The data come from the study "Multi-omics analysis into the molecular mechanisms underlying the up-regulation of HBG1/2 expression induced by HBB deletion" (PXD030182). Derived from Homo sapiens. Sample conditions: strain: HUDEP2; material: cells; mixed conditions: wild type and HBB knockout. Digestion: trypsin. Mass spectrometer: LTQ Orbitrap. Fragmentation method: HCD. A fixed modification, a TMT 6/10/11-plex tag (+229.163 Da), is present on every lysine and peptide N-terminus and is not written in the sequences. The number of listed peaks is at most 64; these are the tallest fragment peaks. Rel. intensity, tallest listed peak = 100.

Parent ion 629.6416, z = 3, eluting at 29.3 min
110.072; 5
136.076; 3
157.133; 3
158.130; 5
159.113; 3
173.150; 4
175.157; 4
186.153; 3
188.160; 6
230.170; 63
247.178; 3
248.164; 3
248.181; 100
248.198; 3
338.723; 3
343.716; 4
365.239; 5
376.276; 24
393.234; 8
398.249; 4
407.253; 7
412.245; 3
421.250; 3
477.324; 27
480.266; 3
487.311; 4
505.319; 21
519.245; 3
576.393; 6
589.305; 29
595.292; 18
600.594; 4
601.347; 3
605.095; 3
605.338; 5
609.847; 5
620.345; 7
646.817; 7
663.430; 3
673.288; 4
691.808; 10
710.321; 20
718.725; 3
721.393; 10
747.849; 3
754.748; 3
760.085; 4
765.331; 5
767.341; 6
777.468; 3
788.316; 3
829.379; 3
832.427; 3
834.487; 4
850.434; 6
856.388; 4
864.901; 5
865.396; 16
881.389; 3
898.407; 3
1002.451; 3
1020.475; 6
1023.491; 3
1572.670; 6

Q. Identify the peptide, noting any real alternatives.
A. YSDDGNRETDEK - secure, 99%

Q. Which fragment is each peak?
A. 230.17 [intact tag], 589.31 [y8++], 376.28 [y1+], 505.32 [y2+], 710.32 [b4+], 595.29 [b3+], 691.81 [b10++], 721.39 [y4+], 393.23 [b1+], 646.82 [y9++], 620.35 [y3+], 850.43 [y5+], 767.34 [b5+], 365.24 [a1+], 487.31 [y2-H2O+], 747.85 [y11++], 136.08 [Y immonium], 480.27 [b2+], 881.39 [b6+], 519.25 [b7++], 832.43 [y5-H2O+]